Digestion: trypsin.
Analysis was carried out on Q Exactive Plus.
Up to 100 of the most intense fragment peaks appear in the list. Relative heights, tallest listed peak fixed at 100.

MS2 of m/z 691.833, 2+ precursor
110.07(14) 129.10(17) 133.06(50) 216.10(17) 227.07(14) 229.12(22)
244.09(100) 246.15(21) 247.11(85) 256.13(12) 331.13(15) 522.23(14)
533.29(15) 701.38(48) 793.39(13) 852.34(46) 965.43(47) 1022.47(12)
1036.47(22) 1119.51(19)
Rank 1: DQSPASHEIATNL
Confidence in the match: almost certain
PTMs: none; Cleavages seen: 6 of 12; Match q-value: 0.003; Order taken from the database: D1-Q2, P4-E8, N12-L13
Marked peaks: [(244.09, "b2"), (965.43, "b9"), (852.34, "b8"), (1036.47, "b10"), (229.12, "y2-17"), (246.15, "y2"), (1119.51, "b11-18"), (216.10, "a2"), (331.13, "b3"), (522.23, "int. PASHE"), (227.07, "b2-17"), (110.07, "immonium H"), (256.13, "int. SPA")]